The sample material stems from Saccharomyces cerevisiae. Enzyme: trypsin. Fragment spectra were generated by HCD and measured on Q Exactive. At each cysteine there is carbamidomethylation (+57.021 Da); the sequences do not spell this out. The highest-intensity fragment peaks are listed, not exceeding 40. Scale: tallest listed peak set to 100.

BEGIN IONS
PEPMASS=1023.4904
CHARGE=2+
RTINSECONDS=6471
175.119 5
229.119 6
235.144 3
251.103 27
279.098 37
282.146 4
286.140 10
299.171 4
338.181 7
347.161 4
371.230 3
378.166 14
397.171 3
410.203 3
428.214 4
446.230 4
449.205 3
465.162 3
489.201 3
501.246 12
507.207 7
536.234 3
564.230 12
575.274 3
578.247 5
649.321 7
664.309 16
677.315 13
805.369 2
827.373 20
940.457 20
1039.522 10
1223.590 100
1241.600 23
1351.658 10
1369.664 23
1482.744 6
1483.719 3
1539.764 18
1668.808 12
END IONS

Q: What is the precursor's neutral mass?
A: Taking the proton mass 1.00728 off the m/z and then multiplying by 2 gives 2044.966 Da.

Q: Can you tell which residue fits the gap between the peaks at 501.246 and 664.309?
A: The match is tyrosine (Y): gap 163.063, residue mass 163.063.

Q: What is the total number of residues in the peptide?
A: 15 amino acid residues.

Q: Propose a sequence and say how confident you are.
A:
* DYVEGLQW(+15.99)VLYYYYR: strong

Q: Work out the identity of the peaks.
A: {"y1": 175.119, "internal VE": 229.119, "a2": 251.103, "b2": 279.098, "internal VEG": 286.140, "internal GLQ": 299.171, "y2": 338.181, "b3": 378.166, "internal EGLQ": 428.214, "internal YVEG": 449.205, "b4-H2O": 489.201, "y3": 501.246, "b4": 507.207, "a5": 536.234, "b5": 564.230, "a6": 649.321, "y4": 664.309, "b6": 677.315, "b7": 805.369, "y5": 827.373, "y6": 940.457, "y7": 1039.522, "y8": 1241.600, "y9": 1369.664, "y10": 1482.744, "y11": 1539.764, "y12": 1668.808}

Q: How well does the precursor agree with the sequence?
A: m/z calculated: 1023.4858. Resulting error: +4.5 ppm.